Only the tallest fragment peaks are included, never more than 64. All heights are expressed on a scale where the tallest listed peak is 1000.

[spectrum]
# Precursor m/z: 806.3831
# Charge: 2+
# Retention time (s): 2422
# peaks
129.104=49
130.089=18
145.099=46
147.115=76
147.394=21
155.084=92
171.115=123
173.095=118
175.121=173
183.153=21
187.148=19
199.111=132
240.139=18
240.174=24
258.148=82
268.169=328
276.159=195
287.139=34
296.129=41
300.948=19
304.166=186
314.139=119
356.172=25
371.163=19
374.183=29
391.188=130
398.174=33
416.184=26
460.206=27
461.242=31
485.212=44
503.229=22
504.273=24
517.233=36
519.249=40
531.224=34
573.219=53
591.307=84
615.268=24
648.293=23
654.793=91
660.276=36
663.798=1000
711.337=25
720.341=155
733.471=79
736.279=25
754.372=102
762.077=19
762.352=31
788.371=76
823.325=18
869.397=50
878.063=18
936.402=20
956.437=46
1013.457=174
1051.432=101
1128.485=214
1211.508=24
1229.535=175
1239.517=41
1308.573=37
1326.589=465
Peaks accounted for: [(147.115, "y1+ +K"), (276.159, "y2+ +E"), (391.188, "y3+ +D"), (504.273, "y4+ +I"), (591.307, "y5+ +S"), (754.372, "y6+ +Y"), (869.397, "y7+ +D"), (956.437, "y8+ +S"), (1013.457, "y9+ +G"), (1128.485, "y10+ +D"), (1229.535, "y11+ +T"), (615.268, "y11++"), (1326.589, "y12+ +P"), (663.798, "y12++"), (720.341, "y13++ +L"), (173.095, "b2+ +AT"), (129.104, "y1-H2O+"), (130.089, "y1-NH3+"), (258.148, "y2-H2O+"), (1308.573, "y12-H2O+"), (654.793, "y12-H2O++"), (711.337, "y13-H2O++"), (762.352, "y14-NH3++"), (155.084, "b2-H2O+"), (268.169, "b3-H2O+"), (145.099, "a2+"), (171.115, "int. PT-CO"), (199.111, "int. PT"), (296.129, "int. PTD-H2O"), (314.139, "int. PTD"), (371.163, "int. PTDG"), (573.219, "int. PTDGSD")]
Call: ATLPTDGSDYSIDEK (confidence 99%)
Modifications: none; Elemental formula: C68H106N16O29; Monoisotopic mass: 1610.7312 Da; Mass error: +12.7 ppm; Matched intensity: 76%; Bond coverage: 13 of 14; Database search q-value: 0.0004; Protein match: Hydroxymethylglutaryl-CoA synthase (mvaS, A0A1D2L756); Location: 353-367; Taxon: Brochothrix thermosphacta; Precursor neutral mass: 1610.752 Da

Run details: Sample details: material: bacterial cells; medium: meat simulation medium; time: exponential growth phase. The enzyme used for digestion was trypsin. These are HCD spectra acquired on Q Exactive HF-X.